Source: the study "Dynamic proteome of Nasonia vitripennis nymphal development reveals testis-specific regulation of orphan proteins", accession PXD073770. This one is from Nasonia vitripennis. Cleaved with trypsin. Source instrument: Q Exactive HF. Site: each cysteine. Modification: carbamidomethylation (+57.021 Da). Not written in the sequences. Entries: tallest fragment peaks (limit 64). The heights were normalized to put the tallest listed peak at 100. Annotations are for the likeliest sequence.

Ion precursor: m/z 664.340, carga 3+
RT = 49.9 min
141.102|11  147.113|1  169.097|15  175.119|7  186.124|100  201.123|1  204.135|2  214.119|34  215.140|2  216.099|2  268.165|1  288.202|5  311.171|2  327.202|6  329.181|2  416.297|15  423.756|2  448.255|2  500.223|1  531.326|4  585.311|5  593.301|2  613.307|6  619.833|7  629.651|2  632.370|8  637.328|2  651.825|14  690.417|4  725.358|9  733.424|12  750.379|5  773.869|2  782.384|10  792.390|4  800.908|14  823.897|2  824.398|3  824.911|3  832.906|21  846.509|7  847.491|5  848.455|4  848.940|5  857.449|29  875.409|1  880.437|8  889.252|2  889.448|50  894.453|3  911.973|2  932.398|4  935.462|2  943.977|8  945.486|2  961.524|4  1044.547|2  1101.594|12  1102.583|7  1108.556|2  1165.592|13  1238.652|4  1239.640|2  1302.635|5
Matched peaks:
  175.119 y1 +R
  288.202 y2 +L
  416.297 y3 +K
  531.326 y4 +D
  632.370 y5 +T
  733.424 y6 +T
  846.509 y7 +L
  423.756 y7 2+
  961.524 y8 +D
  1108.556 y9 +M(+15.99)
  1165.592 y10 +G
  1302.635 y11 +H
  651.825 y11 2+
  725.358 y12 2+ +F
  782.384 y13 2+ +N
  832.906 y14 2+ +T
  889.448 y15 2+ +L
  593.301 y15 3+
  214.119 b2 +NV
  327.202 b3 +L
  1101.594 y10-CH4SO
  1238.652 y11-CH4SO
  750.379 y13-CH4SO 2+
  773.869 y13-NH3 2+
  800.908 y14-CH4SO 2+
  823.897 y14-H2O 2+
  824.398 y14-NH3 2+
  857.449 y15-CH4SO 2+
  880.437 y15-H2O 2+
  186.124 a2
  215.140 int(LT)
  216.099 int(TN)
  311.171 int(LTN-H2O)
  329.181 int(LTN)
  500.223 int(TNFH)
Candidates:
1. NVLTNFHGM(+15.99)DLTTDKLR: near certain
Elemental formula: C85H139N25O28S
Explained intensity: 78%
Bond coverage: 15 of 16
Neutral mass: 1989.998 Da
Stretches of unproven order: N1-V2